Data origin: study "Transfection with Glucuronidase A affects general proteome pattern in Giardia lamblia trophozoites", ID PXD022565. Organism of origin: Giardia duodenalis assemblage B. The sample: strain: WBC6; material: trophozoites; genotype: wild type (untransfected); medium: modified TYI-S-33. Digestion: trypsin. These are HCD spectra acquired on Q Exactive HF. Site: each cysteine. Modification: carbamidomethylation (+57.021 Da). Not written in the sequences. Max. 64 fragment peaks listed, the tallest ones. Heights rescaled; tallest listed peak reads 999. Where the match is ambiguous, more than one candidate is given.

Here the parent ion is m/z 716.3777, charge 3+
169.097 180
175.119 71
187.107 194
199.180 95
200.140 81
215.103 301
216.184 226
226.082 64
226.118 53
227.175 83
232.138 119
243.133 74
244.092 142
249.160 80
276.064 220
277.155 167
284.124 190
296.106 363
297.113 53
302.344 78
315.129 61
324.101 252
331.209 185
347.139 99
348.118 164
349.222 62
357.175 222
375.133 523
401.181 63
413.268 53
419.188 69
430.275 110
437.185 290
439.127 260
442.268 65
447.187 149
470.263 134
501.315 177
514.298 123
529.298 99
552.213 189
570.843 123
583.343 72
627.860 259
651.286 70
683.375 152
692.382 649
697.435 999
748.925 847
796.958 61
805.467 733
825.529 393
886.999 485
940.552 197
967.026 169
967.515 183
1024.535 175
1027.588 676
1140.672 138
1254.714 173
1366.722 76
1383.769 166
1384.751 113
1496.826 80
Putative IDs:
* VDCYLIENISDKPVAVVGR | 0.99
PTMs: only the fixed ones
Molecular formula: C94H155N25O30S
Theoretical neutral mass: 2146.1092 Da
Precursor mass error: +0.9 ppm
Explained intensity: 84%
Backbone bonds with an ion: 17 of 18
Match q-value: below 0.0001
Protein: Uncharacterized protein (QR46_2370, A0A132NUB7)
Location: 234-252
Protein's organism: Giardia duodenalis
Precursor neutral mass: 2146.111 Da
Identified fragments: 697.435: y7 | 748.925: y14^2 | 805.467: y15^2 | 1027.588: y10 | 692.382: y13^2 | 375.133: b3 | 886.999: y16^2 | 825.529: y8 | 296.106: CY-CO internal | 215.103: b2 | 437.185: CYL internal | 439.127: DCY internal | 627.860: y12^2 | 324.101: CY internal | 357.175: IEN internal | 276.064: DC internal | 940.552: y9 | 187.107: a2 | 552.213: DCYL internal | 331.209: y3 | 501.315: y5 | 1024.535: y18^2 | 1254.714: y12 | 277.155: YL internal | 1383.769: y13 | 683.375: y13-H2O^2 | 244.092: EN internal | 1140.672: y11 | 470.263: LIEN internal | 514.298: y10^2 | 570.843: y11^2 | 232.138: y2 | 430.275: y4 | 347.139: a3 | 199.180: LI-CO internal | 227.175: LI internal | 249.160: YL-CO internal | 1366.722: y13-NH3 | 243.133: IE internal | 175.119: y1 | 651.286: b5 | 226.082: EN-H2O internal | 349.222: y7^2 | 796.958: y15-NH3^2 | 413.268: y8^2